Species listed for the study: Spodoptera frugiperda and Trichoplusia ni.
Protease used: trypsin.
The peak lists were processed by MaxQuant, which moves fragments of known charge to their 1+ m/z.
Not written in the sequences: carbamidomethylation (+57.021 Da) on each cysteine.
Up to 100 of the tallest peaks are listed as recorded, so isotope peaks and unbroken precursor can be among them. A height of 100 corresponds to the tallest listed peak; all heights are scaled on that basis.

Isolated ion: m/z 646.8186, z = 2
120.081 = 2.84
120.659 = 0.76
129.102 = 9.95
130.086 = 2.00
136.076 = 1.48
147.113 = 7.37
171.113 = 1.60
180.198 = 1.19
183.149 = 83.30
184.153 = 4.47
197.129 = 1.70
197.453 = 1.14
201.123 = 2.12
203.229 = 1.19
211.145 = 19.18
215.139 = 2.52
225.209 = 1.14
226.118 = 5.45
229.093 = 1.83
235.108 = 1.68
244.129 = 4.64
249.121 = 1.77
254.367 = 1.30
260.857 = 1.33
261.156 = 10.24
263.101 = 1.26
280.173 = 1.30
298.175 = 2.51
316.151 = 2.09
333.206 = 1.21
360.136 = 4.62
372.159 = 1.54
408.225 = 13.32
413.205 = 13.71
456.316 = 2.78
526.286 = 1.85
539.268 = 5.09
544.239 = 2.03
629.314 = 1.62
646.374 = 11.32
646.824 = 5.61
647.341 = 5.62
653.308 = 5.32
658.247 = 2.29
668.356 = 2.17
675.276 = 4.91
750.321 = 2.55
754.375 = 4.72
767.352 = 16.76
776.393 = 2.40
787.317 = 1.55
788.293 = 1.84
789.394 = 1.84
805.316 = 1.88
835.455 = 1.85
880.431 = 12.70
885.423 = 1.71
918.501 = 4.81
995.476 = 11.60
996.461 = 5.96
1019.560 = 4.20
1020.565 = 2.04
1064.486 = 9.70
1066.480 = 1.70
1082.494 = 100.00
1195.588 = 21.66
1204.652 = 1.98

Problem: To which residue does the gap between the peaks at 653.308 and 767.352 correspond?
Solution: Delta = 114.044; match: asparagine (N) (residue mass 114.043).

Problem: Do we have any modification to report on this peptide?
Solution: No, none to report.

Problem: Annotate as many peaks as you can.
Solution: imm. F at 120.081, y1-H2O at 129.102, y1-NH3 at 130.086, y1 at 147.113, a2 at 183.149, a2 13C at 184.153, internal IS at 201.123, b2 at 211.145, internal NN at 229.093, y2-NH3 at 244.129, y2 at 261.156, b3 at 298.175, internal ISD at 316.151, internal NNM at 360.136, y3 at 408.225, b4 at 413.205, b5 at 526.286, y4 at 539.268, precursor^2+ at 646.824, y5 at 653.308, y6-NH3 at 750.321, b7 at 754.375, y6 at 767.352, y7 at 880.431, b8 at 885.423, y8 at 995.476, y9-H2O at 1064.486, y9 at 1082.494, y10 at 1195.588

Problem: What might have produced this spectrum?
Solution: PISDINNMFNK
ID confidence: 99%
Lower-ranked matches: none

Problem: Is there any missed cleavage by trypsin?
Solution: It has none.

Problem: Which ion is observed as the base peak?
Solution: Peak at m/z 1082.494, assigned y9: the last 9 residues (SDINNMFNK), charge 1+.

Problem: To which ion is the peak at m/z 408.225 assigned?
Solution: The signal at m/z 408.225 corresponds to y3, namely the last 3 residues (FNK), charge 1+.